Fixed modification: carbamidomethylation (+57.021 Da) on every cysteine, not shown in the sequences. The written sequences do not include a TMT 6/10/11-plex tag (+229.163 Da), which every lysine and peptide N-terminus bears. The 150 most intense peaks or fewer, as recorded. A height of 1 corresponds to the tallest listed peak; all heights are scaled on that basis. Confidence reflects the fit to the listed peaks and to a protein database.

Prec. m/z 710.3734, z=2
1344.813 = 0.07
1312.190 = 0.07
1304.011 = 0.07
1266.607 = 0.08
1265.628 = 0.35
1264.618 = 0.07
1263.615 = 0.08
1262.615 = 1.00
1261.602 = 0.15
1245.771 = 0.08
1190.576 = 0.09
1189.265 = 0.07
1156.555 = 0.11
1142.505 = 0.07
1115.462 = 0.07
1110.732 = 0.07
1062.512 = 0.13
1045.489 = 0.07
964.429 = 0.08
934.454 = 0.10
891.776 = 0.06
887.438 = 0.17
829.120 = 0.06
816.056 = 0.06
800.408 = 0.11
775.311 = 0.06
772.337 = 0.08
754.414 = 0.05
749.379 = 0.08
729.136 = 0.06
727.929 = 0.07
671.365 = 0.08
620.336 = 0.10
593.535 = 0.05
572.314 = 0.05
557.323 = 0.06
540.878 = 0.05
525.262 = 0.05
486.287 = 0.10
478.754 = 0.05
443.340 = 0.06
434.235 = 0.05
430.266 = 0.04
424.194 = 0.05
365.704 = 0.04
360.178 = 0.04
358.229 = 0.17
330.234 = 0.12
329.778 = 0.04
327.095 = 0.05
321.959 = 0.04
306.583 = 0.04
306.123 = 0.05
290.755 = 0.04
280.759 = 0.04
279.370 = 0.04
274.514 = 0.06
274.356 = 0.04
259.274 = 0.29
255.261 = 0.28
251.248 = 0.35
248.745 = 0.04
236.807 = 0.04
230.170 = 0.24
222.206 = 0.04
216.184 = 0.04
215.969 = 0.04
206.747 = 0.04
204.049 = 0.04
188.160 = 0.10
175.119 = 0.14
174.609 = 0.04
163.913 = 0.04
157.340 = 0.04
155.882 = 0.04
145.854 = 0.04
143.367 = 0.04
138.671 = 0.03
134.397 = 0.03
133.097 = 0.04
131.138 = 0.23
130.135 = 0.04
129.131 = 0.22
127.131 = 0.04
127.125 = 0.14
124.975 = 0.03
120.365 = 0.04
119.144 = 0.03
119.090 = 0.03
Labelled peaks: 175.119 y1; 434.235 y4; 620.336 y6; 749.379 y7; 934.454 y9; 1062.512 y10; 358.229 b1; 486.287 b2; 557.323 b3; 671.365 b4; 800.408 b5; 887.438 b6; 1045.489 y10-17; 330.234 a1; 230.170 tag ion; 127.125 reporter ion; 127.131 reporter ion; 129.131 reporter ion; 130.135 reporter ion; 131.138 reporter ion
Sequences that fit:
- QQANESVTSAR	0.99
Modified residues: only the fixed ones
Elemental formula: C54[13C]4H99N18[15N]O22
Matched intensity: 29%
Residues the ladder does not order: T8-A10

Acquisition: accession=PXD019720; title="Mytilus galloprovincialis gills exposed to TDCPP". Sample from Mytilus galloprovincialis. The sample: run type: fraction series; material: gills; mixed conditions: control, solvent control (acetone) and TDCPP 10 µg/L at 7 and 28 days; extract: high pH reversed-phase peptide fraction; fraction: fraction 1. The proteins had been digested by trypsin. Analysis was carried out on LTQ Orbitrap Elite.